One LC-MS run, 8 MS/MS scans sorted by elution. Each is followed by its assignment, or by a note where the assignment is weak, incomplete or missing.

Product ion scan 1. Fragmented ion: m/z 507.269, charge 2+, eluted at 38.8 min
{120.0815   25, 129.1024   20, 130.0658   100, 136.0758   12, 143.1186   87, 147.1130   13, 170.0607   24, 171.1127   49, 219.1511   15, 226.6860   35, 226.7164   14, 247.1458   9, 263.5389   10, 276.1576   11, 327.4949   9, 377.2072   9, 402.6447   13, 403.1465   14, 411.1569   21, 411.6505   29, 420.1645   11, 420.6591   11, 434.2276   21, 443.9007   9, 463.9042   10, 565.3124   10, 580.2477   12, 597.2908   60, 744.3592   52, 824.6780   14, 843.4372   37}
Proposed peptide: AVVFYGTEK (confidence 99%)
Chemical formula: C48H72N10O14
Species: Homo sapiens
Termini: one end was not made by the enzyme
Fragment ions:
120.08 imm(F)
129.10 y1-H2O
136.08 imm(Y)
143.12 a2
147.11 y1
171.11 b2
219.15 VF-CO internal
247.15 VF internal
276.16 y2
377.21 y3
434.23 y4
597.29 y5
744.36 y6
843.44 y7

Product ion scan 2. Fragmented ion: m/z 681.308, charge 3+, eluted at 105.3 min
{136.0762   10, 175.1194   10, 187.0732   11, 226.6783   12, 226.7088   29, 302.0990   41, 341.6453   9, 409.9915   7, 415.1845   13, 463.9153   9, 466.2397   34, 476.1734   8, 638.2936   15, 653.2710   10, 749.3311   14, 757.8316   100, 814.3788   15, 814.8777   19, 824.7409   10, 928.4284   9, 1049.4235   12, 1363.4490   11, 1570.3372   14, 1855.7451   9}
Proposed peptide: ADDLLPLGDQTQDGDFGSR plus a sodium ion in place of a proton (+21.982 Da), site not determined (confidence 40%); else anything else (confidence 60%)
Fragment ions:
175.12 y1
187.07 b2
302.10 b3
415.18 b4
466.24 y4
638.29 y6
757.83 y14²⁺
814.38 y15²⁺
814.88 y15²⁺+i
928.43 y17²⁺

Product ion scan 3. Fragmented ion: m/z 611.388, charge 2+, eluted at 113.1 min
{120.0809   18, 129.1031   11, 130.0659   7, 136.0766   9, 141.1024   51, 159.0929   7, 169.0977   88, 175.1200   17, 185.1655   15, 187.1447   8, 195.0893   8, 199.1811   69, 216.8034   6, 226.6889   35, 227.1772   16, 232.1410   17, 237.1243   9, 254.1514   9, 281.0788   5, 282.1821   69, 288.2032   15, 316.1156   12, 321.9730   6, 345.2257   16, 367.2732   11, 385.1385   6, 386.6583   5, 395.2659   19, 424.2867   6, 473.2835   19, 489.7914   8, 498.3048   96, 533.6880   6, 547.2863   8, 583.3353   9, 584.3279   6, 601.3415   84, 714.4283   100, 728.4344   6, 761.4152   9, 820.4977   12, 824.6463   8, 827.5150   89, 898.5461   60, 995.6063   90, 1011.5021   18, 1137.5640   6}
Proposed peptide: LLPALLQQIGR (confidence 99%)
Chemical formula: C56H100N16O14
Species: Homo sapiens
Termini: one end was not made by the enzyme
Fragment ions:
141.10 PA-CO internal
169.10 PA internal
175.12 y1
199.18 a2
227.18 b2
232.14 y2
282.18 LPA internal
345.23 y3
367.27 a4
395.27 b4
473.28 y4
489.79 y9-NH3²⁺
498.30 y9²⁺
601.34 y5
714.43 y6
827.52 y7
898.55 y8
995.61 y9

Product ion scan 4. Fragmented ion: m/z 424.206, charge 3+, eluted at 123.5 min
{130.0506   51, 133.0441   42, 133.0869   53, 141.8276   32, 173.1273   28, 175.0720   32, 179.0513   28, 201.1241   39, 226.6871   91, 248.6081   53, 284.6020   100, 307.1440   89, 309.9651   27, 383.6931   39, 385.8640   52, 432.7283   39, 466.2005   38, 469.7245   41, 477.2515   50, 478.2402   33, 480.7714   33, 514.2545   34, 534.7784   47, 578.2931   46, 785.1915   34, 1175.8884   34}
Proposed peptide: DSLVDIIGIC(+57.02)K plus a calcium ion in place of two protons (+37.947 Da), site not determined (confidence 90%)
Species: Homo sapiens
Fragment ions:
133.04 imm(C(cam))
175.07 a2
307.14 y2
385.86 y10³⁺
469.72 y8-NH3²⁺
477.25 y4
478.24 y8²⁺
534.78 y9²⁺
578.29 y10²⁺

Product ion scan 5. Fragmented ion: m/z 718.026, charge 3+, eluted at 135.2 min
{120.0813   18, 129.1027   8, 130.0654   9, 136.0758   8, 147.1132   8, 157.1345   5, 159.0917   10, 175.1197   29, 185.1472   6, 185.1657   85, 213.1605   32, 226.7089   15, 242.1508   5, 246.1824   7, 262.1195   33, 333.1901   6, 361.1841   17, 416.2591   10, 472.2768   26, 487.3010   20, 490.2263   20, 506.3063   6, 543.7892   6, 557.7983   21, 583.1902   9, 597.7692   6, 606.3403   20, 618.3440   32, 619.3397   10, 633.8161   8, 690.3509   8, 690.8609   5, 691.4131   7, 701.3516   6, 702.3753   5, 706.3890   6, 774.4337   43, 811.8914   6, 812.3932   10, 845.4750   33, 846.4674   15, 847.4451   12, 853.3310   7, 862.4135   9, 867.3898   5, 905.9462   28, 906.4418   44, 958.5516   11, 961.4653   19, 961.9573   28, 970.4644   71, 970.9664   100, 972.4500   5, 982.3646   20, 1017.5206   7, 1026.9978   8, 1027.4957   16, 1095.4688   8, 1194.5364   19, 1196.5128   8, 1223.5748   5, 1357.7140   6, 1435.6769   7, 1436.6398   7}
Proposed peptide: VIESTQDLGNDLAGVMALQR plus a sodium ion in place of a proton (+21.982 Da), site not determined (confidence 90%)
Species: Homo sapiens
Fragment ions:
175.12 y1
185.17 a2
213.16 b2
242.15 LQ internal
416.26 y3
487.30 y4
618.34 y5
633.82 y12²⁺
690.35 y13²⁺
774.43 y7
811.89 y15²⁺
812.39 y15²⁺+i
845.48 y8
862.41 y16²⁺
905.95 y17²⁺
906.44 y17²⁺+i
958.55 y9
961.47 y18-H2O²⁺
961.96 y18-NH3²⁺
970.46 y18²⁺
970.97 y18²⁺+i
1027.00 y19²⁺
1027.50 y19²⁺+i
1194.54 b11
1435.68 b14

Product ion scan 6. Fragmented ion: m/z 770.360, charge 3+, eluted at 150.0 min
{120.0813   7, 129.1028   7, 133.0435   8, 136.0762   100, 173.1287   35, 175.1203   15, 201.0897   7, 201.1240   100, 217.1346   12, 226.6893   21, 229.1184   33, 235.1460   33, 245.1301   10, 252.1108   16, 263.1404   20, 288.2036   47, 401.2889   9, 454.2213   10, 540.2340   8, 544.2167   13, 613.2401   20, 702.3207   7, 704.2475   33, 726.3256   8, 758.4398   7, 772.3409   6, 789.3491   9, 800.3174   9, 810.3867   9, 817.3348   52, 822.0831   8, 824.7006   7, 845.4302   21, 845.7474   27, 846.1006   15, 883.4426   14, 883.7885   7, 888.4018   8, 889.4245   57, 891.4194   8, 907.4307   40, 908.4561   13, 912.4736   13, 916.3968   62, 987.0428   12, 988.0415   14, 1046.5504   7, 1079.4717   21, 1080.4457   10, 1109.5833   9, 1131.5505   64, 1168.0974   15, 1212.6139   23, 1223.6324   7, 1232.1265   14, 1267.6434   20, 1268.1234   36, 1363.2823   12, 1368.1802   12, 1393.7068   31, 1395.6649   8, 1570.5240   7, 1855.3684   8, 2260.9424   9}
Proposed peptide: HNYEC(+57.02)LVYVQ(-17.03)LPFMEDLR (confidence 75%); else anything else (confidence 25%)
Fragment ions:
120.08 imm(F)
133.04 imm(C(cam))
136.08 imm(Y)
175.12 y1
201.12 DL-CO internal
217.13 PF-CO internal
229.12 DL internal
235.15 VY-CO internal
245.13 PF internal
252.11 b2
263.14 VY internal
288.20 y2
454.22 y7²⁺
540.23 b8²⁺
544.22 b4
704.25 b5
800.32 b6-NH3
810.39 y6
817.33 b6
883.44 y14²⁺
888.40 a7
889.42 b14²⁺
907.43 y7
916.40 b7
1079.47 b8
1131.55 y9
1212.61 y10-H2O
1393.71 y11

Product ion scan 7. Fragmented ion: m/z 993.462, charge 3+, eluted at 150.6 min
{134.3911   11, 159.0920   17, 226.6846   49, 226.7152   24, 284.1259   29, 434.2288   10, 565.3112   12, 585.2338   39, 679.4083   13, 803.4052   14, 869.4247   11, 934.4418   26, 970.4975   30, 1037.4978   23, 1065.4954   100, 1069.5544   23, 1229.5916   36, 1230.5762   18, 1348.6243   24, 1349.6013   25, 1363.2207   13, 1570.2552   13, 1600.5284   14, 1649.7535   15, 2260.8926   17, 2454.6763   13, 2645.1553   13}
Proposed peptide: AAFIRDEMMPGEWDVC(+57.02)VTSYEMVIK picked at isotope +1 (confidence 90%)
Chemical formula: C131H201N31O40S4
Species: Homo sapiens
Fragment ions:
159.09 imm(W)
284.13 PGE internal
585.23 PGEWD internal
803.41 b7
934.44 b8
970.50 y8
1037.50 a9
1065.50 b9
1069.55 y9
1229.59 y10
1348.62 b12

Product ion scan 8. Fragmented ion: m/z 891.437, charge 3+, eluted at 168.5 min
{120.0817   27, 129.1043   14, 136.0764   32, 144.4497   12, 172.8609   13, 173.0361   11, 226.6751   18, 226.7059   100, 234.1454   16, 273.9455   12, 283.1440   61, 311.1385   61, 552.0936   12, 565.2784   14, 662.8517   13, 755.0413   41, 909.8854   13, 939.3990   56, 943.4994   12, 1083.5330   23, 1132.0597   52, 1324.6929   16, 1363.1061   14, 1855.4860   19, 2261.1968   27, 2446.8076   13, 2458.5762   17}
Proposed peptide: FYVPPTQEDGVDPVEAFAQNVLSK with a sodium ion in place of a proton (+21.982 Da) (unlocalised) (confidence 40%); else anything else (confidence 60%)
Fragment ions:
120.08 imm(F)
129.10 y1-H2O
136.08 imm(Y)
234.15 y2
283.14 a2
311.14 b2
662.85 y12²⁺
755.04 y21³⁺
1083.53 y20²⁺
1132.06 y21²⁺
1324.69 y12

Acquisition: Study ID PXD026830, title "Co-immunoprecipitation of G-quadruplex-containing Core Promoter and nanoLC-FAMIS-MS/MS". The sample derives from Homo sapiens. The study asks how G-quadruplex structures in core promoter DNA influence transcription by identifying nuclear proteins that bind a biotin-labeled G4-forming core promoter DNA. Pull-downs with HEK293T nuclear extract were done with or without the G4-stabilizing ligand TMPyP4 (20 µM). The sample: strain: HEK293T; material: nuclear extract; extract: pull-down with biotinylated G4-containing core promoter DNA; treatment: vehicle (DMSO). The proteins were cleaved with trypsin. The spectra come from Orbitrap Exploris 480, and fragmentation was by HCD.